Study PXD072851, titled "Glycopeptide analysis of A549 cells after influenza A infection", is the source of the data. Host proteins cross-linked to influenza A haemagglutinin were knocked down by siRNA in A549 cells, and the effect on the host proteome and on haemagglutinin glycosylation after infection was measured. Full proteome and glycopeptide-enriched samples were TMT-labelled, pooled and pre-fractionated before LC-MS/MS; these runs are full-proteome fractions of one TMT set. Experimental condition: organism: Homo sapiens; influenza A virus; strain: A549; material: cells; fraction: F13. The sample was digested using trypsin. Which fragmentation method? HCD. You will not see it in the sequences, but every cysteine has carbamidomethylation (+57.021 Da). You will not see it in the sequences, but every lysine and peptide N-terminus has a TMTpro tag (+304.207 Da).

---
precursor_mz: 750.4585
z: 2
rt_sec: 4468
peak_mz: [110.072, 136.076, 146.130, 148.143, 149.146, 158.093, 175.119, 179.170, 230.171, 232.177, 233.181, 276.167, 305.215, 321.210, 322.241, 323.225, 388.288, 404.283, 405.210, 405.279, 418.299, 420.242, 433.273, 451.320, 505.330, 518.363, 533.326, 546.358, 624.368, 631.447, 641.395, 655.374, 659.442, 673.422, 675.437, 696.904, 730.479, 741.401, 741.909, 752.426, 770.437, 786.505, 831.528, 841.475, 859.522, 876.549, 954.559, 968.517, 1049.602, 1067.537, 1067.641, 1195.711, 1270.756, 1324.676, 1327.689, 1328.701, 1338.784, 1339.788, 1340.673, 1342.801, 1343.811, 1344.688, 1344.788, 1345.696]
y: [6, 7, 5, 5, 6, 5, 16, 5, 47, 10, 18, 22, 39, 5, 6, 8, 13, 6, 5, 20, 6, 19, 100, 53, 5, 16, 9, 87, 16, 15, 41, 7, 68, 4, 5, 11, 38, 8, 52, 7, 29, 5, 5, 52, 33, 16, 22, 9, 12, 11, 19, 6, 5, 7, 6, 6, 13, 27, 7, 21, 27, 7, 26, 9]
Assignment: QLIAEW[Trp->Kynurenin]K
Reliability: good
Mods: oxidation to kynurenine on W6 | Formula: C57[13C]14H116N12[15N]4O18 | Theoretical neutral mass: 1498.9005 Da | Matched intensity: 56% | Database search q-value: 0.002 | Protein: Thyroid receptor-interacting protein 11 (TRIP11, Q15643) | Residues: 1700-1706 | Taxon: Homo sapiens | Observed mass: 1498.902 Da
Fragment matches: b1 (433.273); b2 (546.358); b3 (659.442); y1 (451.320); y4 (841.475); y2 (641.395); tag ion (305.215); b4 (730.479); b5 (859.522); y3 (770.437); y5 (954.559); a1 (405.279); y6 (1067.641); a2 (518.363); y2-NH3 (624.368); a3 (631.447); b6 (1049.602); y3-H2O (752.426); a5 (831.528)